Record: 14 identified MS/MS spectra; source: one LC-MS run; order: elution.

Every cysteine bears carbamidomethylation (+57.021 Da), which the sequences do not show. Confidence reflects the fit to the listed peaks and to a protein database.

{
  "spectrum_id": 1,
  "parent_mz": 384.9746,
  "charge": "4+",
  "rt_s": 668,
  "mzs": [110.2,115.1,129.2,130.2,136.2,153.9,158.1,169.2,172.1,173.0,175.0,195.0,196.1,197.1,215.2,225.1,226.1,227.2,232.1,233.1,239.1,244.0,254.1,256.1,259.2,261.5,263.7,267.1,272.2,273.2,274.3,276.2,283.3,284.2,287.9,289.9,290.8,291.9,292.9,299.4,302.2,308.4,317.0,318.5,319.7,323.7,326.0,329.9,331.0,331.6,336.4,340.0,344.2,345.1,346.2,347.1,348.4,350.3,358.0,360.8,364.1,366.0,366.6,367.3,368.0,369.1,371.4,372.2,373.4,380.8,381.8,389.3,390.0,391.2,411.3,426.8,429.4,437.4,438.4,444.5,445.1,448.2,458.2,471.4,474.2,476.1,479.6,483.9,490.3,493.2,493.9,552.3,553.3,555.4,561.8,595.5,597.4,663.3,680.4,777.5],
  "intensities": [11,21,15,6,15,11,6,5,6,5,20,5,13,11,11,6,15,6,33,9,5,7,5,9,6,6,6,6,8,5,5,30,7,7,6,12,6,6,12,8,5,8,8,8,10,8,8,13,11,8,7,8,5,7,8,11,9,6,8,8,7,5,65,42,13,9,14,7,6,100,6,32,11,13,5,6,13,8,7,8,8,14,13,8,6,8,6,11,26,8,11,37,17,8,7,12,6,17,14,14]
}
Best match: AGRKPIHPQYLTR
Reliability: 0.99
Formula: C69H113N23O17
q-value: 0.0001
Ions assigned: 276.2 y2 | 389.3 y3 | 552.3 y4 | 680.4 y5 | 777.5 y6 | 429.4 b8^2+ | 158.1 y1-NH3 | 259.2 y2-NH3 | 493.2 b9^2+ or b5-NH3 | 110.2 H immonium | 136.2 Y immonium | 553.3 y4 M+1

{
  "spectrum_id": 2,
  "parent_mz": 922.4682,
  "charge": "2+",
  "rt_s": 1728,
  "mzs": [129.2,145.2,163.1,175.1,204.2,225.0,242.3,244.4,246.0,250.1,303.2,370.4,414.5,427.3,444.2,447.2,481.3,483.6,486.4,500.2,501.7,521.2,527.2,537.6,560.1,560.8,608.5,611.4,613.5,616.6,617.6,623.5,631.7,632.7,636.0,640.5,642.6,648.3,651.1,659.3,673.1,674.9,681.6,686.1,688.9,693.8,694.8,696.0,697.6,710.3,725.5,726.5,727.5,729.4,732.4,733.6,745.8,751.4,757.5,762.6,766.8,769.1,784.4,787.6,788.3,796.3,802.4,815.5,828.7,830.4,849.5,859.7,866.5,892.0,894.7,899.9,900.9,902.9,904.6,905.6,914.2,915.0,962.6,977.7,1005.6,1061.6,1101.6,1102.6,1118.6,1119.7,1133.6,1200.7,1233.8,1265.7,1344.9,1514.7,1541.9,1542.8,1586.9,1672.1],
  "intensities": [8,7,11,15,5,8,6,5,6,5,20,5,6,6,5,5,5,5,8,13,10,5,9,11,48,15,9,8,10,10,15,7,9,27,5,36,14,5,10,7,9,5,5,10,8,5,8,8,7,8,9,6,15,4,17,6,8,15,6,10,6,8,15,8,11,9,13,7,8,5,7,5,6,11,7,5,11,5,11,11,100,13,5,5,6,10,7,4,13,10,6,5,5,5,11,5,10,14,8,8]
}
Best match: LQAGLQDTTEQAREGAR
Reliability: 0.99
Formula: C74H126N26O29
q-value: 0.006
Ions assigned: 175.1 y1 | 246.0 y2 | 303.2 y3 | 659.3 y6 | 787.6 y7 | 1118.6 y10 | 560.1 y10^2+ | 617.6 y11^2+ | 802.4 y15^2+ | 242.3 b2 | 370.4 b4 | 611.4 b6 | 1541.9 b14 | 1101.6 y10-NH3 | 608.5 y11-H2O^2+ | 1514.7 y14-NH3 | 225.0 b2-NH3 | 1102.6 y10-NH3 M+1 | 1119.7 y10 M+1

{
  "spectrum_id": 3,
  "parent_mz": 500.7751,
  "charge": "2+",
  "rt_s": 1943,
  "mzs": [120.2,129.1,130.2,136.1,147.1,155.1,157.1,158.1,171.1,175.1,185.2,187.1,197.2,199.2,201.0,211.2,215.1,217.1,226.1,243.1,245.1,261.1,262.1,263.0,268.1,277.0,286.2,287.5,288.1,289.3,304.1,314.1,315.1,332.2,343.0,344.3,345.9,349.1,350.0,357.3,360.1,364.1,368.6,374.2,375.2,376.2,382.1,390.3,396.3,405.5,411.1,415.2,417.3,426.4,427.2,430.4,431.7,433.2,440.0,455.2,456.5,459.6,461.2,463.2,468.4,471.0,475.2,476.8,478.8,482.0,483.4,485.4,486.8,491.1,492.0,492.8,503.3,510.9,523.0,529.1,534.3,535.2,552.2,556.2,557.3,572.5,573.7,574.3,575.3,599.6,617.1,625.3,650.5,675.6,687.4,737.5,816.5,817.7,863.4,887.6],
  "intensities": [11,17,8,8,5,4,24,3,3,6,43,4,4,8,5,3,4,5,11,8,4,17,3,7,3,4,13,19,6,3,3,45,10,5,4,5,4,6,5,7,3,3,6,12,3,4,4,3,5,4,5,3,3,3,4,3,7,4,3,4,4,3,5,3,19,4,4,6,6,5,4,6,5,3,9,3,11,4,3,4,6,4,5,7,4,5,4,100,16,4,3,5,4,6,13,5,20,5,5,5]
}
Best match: LAELPTSGGR
Reliability: 0.99
Formula: C42H73N13O15
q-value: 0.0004
Ions assigned: 175.1 y1 | 376.2 y4 | 574.3 y6 | 687.4 y7 | 816.5 y8 | 185.2 b2 | 314.1 b3 | 427.2 b4 | 625.3 b6 | 215.1 y2-NH3 | 286.2 a3 | 157.1 a2 or y1-H2O | 492.0 precursor-H2O^2+ | 575.3 y6 M+1 | 817.7 y8 M+1

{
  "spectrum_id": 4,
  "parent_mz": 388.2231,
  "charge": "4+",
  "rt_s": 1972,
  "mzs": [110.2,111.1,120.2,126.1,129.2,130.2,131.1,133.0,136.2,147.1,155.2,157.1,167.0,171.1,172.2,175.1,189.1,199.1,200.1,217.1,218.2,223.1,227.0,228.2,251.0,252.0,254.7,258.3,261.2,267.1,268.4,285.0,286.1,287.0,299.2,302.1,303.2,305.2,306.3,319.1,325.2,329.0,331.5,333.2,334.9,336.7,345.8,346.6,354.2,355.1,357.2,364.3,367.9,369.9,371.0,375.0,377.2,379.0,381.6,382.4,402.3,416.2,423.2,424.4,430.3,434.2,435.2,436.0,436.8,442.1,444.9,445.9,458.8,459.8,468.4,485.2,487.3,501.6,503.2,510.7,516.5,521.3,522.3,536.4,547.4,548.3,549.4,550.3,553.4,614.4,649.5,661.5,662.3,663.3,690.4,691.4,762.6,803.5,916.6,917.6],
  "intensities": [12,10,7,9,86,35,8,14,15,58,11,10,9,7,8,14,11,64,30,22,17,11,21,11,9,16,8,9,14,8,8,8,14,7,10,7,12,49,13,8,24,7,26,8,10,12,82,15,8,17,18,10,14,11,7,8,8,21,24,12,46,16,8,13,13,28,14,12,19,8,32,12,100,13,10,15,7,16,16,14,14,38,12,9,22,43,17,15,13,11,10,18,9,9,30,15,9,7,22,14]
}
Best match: ILHERLPGISESAK
Reliability: 0.99
Formula: C68H116N20O21
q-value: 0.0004
Ions assigned: 147.1 y1 | 218.2 y2 | 305.2 y3 | 434.2 y4 | 521.3 y5 | 364.3 b3 | 325.2 b5^2+ | 430.3 b7^2+ | 916.6 b8 | 458.8 b8^2+ | 444.9 b12^3+ | 129.2 y1-H2O | 503.2 y5-H2O | 199.1 a2 | 416.2 y4-H2O or b11^3+ | 522.3 y5 M+1 | 917.6 b8 M+1

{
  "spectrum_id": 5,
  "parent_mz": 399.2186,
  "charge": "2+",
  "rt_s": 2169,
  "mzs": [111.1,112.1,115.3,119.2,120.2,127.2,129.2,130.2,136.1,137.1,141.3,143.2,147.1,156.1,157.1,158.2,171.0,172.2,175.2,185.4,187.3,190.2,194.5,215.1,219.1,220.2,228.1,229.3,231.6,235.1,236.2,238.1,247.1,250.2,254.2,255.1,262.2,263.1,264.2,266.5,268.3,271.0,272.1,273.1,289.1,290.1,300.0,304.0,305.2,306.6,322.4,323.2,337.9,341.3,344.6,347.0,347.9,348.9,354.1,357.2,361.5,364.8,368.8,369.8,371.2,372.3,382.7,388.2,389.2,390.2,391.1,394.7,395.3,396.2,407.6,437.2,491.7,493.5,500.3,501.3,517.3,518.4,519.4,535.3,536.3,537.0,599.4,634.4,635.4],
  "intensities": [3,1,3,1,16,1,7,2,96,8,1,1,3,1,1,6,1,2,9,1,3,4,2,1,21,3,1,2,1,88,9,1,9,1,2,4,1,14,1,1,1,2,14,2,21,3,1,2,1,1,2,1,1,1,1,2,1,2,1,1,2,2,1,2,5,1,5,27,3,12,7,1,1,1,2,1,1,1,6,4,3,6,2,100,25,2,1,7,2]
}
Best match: YVFVGGR
Reliability: 0.98
Formula: C38H56N10O9
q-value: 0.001
Ions assigned: 175.2 y1 | 289.1 y3 | 388.2 y4 | 535.3 y5 | 634.4 y6 | 263.1 b2 | 272.1 y3-NH3 | 371.2 y4-NH3 | 517.3 y5-H2O | 235.1 a2 | 390.2 precursor-H2O^2+ | 120.2 F immonium | 372.3 y4-NH3 M+1 | 389.2 y4 M+1 | 536.3 y5 M+1 | 635.4 y6 M+1

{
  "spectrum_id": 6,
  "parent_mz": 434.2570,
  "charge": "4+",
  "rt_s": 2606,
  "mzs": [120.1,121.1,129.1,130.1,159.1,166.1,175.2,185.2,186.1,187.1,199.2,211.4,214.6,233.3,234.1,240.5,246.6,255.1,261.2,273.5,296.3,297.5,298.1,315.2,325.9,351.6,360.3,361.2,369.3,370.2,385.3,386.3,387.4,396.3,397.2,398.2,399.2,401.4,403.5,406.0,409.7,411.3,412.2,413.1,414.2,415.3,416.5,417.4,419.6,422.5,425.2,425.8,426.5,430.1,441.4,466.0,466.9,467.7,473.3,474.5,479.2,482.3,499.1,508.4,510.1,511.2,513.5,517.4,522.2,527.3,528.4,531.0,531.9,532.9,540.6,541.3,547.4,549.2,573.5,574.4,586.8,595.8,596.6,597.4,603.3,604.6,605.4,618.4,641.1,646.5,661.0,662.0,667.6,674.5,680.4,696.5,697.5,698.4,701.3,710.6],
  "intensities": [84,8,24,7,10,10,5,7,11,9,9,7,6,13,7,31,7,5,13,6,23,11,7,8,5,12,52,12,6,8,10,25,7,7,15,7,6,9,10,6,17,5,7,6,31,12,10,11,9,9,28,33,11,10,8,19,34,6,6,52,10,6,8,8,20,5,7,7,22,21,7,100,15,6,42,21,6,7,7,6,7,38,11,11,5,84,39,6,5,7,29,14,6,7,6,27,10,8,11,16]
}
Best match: KGEVLFIIDRRPYK
Reliability: 0.99
Formula: C81H132N22O20
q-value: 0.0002
Ions assigned: 360.3 y5^2+ | 474.5 y7^2+ | 531.0 y8^2+ | 604.6 y9^2+ | 661.0 y10^2+ | 710.6 y11^2+ | 186.1 b2 | 315.2 b3 | 414.2 b4 | 527.3 b5 | 674.5 b6 | 129.1 y1-H2O | 120.1 F immonium | 415.3 b4 M+1 | 528.4 b5 M+1

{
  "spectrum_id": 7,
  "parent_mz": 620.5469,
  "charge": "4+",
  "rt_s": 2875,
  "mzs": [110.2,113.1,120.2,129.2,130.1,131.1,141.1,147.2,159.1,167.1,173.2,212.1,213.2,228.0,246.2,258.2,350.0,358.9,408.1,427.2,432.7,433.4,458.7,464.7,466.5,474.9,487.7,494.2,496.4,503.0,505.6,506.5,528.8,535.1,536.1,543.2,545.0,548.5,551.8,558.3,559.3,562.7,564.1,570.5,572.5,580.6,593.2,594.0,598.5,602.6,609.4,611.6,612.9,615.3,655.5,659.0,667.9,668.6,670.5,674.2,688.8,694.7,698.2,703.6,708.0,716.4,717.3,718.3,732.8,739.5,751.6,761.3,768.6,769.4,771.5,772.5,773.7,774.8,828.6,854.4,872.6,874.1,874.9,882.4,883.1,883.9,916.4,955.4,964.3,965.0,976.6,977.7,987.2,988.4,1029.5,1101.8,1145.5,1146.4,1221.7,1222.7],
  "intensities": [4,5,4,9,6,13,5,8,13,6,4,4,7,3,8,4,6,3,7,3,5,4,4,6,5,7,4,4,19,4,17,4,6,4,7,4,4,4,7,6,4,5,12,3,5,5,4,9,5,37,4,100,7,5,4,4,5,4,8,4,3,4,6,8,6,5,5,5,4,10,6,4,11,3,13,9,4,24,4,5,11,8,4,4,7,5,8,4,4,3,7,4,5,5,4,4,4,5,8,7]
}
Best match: GTAEGHYGWDAIPDHTTGGGGPVVK
Reliability: 0.99
Formula: C109H159N31O36
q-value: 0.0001
Ions assigned: 147.2 y1 | 246.2 y2 | 670.5 y8 | 771.5 y9 | 872.6 y10 | 505.6 y11^2+ | 1221.7 y13 | 611.6 y13^2+ | 667.9 y14^2+ | 703.6 y15^2+ | 774.8 y23^3+ | 716.4 b7 | 1145.5 b11 | 129.2 y1-H2O | 602.6 y13-H2O^2+ | 768.6 y23-H2O^3+ | 141.1 b2-H2O | 131.1 a2 | 110.2 H immonium | 1222.7 y13 M+1

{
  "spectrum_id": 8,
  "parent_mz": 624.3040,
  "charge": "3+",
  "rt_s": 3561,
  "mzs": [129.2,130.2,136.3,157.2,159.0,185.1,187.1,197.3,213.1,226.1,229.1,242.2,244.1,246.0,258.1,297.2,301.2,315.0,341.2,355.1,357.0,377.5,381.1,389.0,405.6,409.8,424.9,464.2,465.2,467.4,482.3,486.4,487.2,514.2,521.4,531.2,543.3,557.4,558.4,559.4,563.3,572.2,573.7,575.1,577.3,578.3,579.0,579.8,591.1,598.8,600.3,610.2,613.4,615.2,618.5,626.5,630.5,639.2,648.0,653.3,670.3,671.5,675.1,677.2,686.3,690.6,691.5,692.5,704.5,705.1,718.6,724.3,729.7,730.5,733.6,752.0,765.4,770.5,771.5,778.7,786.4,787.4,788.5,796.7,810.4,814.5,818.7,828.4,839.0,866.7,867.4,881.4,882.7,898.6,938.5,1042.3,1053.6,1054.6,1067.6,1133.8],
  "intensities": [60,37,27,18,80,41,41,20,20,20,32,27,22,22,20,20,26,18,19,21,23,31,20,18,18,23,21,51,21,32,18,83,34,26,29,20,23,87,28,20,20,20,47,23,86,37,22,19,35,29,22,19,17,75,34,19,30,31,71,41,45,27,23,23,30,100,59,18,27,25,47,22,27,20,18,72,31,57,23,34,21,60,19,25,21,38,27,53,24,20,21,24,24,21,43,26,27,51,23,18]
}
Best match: SREDESYADKLLSAMR
Reliability: 0.99
Formula: C77H127N23O29S
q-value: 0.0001
Ions assigned: 464.2 y4 | 577.3 y5 | 690.6 y6 | 818.7 y7 | 467.4 y8^2+ | 814.5 y14^2+ | 244.1 b2 | 187.1 b3^2+ | 867.4 b7 | 938.5 b8 | 1053.6 b9 | 591.1 b10^2+ | 648.0 b11^2+ | 157.2 y1-H2O | 226.1 b2-H2O | 600.3 b5-NH3 | 704.5 b6 or b12^2+ | 618.5 precursor-H2O^3+ | 136.3 Y immonium | 465.2 y4 M+1 | 578.3 y5 M+1 | 691.5 y6 M+1

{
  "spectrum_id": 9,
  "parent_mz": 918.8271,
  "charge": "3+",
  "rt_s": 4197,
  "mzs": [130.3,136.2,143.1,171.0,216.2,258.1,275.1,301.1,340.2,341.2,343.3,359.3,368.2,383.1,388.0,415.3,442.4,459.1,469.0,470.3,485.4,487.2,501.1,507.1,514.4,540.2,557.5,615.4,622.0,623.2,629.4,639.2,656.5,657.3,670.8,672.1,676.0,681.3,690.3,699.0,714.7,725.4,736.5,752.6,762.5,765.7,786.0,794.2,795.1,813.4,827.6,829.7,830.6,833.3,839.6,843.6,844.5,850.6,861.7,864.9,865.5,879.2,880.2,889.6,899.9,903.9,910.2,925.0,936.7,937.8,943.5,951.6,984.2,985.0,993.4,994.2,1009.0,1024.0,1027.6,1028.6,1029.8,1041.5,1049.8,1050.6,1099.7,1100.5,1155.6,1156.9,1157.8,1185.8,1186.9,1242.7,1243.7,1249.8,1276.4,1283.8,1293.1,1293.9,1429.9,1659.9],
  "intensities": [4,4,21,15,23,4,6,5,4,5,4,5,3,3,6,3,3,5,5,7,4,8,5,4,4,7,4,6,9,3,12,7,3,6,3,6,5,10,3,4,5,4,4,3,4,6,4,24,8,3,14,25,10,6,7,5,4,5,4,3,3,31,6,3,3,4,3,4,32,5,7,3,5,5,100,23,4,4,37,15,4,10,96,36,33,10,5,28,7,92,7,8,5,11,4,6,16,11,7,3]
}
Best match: GISQGDVILDVAGTSVSKPSEVQAQIR
Reliability: 0.99
Formula: C117H200N34O42
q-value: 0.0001
Ions assigned: 487.2 y4 | 615.4 y5 | 843.6 y7 | 1027.6 y9 | 1155.6 y10 | 1242.7 y11 | 622.0 y11^2+ | 794.2 y15^2+ | 829.7 y16^2+ | 879.2 y17^2+ | 936.7 y18^2+ | 993.4 y19^2+ | 1049.8 y20^2+ | 1156.9 y22^2+ | 1293.1 y25^2+ | 171.0 b2 | 258.1 b3 | 657.3 b7 | 470.3 y4-NH3 | 368.2 b4-H2O | 639.2 b7-H2O | 865.5 b9-H2O | 143.1 a2 | 629.4 a7 | 844.5 y7 M+1 | 1028.6 y9 M+1 | 1243.7 y11 M+1

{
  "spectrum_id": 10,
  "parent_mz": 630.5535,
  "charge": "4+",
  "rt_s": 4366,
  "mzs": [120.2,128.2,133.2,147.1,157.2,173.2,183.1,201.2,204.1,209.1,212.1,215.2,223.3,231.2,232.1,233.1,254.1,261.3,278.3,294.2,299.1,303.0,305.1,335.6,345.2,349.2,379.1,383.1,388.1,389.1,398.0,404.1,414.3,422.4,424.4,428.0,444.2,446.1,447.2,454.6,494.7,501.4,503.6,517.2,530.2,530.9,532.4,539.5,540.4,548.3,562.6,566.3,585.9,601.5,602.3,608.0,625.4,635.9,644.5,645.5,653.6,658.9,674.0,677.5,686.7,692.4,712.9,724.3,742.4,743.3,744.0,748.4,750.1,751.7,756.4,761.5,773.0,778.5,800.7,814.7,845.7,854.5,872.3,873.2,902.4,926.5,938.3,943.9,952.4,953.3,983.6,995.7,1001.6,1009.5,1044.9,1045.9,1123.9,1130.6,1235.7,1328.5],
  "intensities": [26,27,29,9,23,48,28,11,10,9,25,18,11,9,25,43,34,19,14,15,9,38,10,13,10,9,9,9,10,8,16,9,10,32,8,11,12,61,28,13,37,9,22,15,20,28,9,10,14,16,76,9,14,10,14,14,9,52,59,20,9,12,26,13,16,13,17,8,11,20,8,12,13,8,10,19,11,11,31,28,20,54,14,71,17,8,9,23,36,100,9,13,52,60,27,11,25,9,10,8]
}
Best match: VTACAICGSDLHLYDHFIPAMK
Reliability: 0.99
Formula: C111H171N29O32S3
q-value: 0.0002
Ions assigned: 147.1 y1 | 278.3 y2 | 349.2 y3 | 446.1 y4 | 422.4 y7^2+ | 686.7 y11^2+ | 800.7 y13^2+ | 952.4 y16^2+ | 1044.9 y18^2+ | 201.2 b2 | 183.1 b2-H2O | 254.1 b3-H2O | 902.4 b9-H2O | 173.2 a2 | 120.2 F immonium

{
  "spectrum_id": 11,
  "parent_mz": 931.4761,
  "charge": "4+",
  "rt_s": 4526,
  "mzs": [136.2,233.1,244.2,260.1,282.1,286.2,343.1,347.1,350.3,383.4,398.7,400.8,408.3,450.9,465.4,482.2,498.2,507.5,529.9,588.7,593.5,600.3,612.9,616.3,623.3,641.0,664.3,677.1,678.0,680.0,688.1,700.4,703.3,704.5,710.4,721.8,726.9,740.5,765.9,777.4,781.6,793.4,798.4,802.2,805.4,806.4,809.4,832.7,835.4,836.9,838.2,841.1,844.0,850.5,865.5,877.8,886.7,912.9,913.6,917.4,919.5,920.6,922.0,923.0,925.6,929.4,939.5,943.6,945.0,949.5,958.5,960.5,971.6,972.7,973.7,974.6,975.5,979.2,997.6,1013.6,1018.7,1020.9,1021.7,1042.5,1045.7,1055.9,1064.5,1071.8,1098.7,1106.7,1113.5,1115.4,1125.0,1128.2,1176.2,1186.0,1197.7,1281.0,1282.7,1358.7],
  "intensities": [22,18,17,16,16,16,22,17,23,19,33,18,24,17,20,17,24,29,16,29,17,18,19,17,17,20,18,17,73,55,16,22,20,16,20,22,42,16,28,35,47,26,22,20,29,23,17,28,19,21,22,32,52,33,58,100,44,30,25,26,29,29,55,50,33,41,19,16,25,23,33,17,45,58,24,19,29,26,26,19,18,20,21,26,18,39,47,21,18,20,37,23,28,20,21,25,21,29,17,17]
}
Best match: EVTHLTGRTDDGAFATVAVVSPGSPVANPAFDVTPAR
Reliability: 0.90
Formula: C163H256N46O54
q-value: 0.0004
Ions assigned: 343.1 y3 | 805.4 y7 | 1282.7 b12 | 836.9 b16^2+ | 886.7 b17^2+ | 922.0 b18^2+ | 971.6 b19^2+ | 1064.5 b21^2+ | 1113.5 b22^2+ | 710.4 a7 or b21^3+

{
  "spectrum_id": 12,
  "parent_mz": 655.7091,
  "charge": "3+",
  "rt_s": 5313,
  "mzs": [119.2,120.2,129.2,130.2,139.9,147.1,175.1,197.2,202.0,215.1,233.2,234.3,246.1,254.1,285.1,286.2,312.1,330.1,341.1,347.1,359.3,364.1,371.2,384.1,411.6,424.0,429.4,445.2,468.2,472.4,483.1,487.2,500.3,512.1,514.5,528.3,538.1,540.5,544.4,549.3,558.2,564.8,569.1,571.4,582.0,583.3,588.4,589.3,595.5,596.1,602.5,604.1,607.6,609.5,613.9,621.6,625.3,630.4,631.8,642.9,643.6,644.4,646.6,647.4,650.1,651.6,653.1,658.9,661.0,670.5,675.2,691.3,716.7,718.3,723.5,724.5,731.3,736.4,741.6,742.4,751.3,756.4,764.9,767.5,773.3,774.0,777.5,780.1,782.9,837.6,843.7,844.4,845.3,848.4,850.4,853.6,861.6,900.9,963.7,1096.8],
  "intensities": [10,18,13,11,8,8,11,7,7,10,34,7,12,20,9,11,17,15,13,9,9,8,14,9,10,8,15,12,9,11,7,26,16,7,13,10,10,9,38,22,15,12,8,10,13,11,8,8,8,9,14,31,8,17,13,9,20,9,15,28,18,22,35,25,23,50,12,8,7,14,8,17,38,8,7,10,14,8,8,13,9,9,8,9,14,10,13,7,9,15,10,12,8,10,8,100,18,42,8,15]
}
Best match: ETVVVAAAAGPVGSLVGQIAR
Reliability: 0.99
Formula: C86H149N25O27
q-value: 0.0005
Ions assigned: 175.1 y1 | 246.1 y2 | 359.3 y3 | 487.2 y4 | 544.4 y5 | 643.6 y6 | 843.7 y8 | 900.9 y9 | 1096.8 y11 | 429.4 b4 | 528.3 b5 | 670.5 b7 | 741.6 b8 | 604.1 y13-H2O^2+ | 675.2 y15-H2O^2+ | 723.5 b8-H2O | 650.1 precursor-H2O^3+

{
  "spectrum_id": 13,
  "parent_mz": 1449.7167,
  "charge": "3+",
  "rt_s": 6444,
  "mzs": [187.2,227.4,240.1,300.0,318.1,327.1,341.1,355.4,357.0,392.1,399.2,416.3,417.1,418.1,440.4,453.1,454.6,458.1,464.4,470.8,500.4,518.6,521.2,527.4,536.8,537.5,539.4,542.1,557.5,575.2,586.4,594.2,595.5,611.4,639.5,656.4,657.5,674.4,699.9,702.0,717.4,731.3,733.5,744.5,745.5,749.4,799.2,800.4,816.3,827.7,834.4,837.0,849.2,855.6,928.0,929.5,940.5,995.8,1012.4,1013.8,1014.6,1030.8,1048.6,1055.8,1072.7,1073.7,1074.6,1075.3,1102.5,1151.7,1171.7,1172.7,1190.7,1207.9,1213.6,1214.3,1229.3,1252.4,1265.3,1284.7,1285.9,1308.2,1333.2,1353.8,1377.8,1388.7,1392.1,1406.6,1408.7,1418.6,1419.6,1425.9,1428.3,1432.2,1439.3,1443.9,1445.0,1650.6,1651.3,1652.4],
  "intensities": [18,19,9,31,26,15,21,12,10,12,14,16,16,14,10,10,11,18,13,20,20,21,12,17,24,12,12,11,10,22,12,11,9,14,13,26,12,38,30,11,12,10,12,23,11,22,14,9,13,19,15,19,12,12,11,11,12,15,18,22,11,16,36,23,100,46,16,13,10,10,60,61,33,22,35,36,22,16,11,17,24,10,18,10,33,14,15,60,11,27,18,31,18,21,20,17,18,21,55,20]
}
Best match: TTDVTGVCTLPEGTEMVMPGDNVTMDVVLIVPVAMEEKLR
Reliability: 0.90
Formula: C185H312N46O63S5
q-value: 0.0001
Ions assigned: 416.3 y3 | 1072.7 y9 | 536.8 y9^2+ | 1171.7 y10 | 586.4 y10^2+ | 1284.7 y11 | 1213.6 y22^2+ | 1650.6 y30^2+ | 318.1 b3 | 575.2 b6 | 834.4 b8 | 1048.6 b10 | 1425.9 b27^2+ | 527.4 y4-H2O | 399.2 b4-H2O | 656.4 y5-H2O or b7-H2O | 674.4 b7 or y5 | 1443.9 precursor-H2O^3+ | 1073.7 y9 M+1

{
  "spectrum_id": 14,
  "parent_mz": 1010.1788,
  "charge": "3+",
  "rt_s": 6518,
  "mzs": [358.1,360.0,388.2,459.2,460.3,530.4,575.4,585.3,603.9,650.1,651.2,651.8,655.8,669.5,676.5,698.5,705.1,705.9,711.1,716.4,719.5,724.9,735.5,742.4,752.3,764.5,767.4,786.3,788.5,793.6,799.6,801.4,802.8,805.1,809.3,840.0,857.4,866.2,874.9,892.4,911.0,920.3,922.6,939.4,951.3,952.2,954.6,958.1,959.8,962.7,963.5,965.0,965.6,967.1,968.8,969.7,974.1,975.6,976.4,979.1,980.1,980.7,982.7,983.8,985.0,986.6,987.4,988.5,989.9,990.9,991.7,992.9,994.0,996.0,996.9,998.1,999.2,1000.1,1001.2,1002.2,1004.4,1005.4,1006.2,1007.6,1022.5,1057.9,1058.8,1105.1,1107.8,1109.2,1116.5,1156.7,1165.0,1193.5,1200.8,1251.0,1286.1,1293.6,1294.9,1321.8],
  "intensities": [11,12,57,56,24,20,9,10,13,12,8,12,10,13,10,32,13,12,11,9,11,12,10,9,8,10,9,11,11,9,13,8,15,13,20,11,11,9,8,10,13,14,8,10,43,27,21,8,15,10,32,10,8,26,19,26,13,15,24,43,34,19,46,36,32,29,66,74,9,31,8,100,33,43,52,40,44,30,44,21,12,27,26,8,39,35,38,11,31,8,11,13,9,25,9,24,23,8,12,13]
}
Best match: [-17.0265]-QYLAANGDVAAAGLNPLLHYLEYGAVEGR
Reliability: 0.99
Formula: C137H206N36O42
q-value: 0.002
Ions assigned: 1156.7 y10 | 1293.6 y11 | 809.3 y14^2+ | 866.2 y15^2+ | 922.6 y16^2+ | 951.3 y17^2+ | 1022.5 y19^2+ | 1057.9 y20^2+ | 1165.0 y22^2+ | 1193.5 y23^2+ | 1286.1 y25^2+ | 388.2 b3 | 530.4 b5 | 650.1 b14^2+ | 975.6 y9-H2O | 986.6 b10 or y18^2+

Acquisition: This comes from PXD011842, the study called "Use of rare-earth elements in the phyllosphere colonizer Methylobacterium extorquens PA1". The sample was obtained from Methylorubrum extorquens PA1. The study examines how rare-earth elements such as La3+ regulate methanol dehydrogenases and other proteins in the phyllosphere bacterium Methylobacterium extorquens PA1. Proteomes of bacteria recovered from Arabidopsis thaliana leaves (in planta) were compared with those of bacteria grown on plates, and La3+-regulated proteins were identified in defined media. Conditions of this sample: strain: PA1; material: bacterial cells; setting: in planta (Arabidopsis thaliana phyllosphere). The peptides come from proteins digested with trypsin. Instrument: Orbitrap Fusion, HCD. Fragment masses are of low resolution, good to about 0.5 m/z.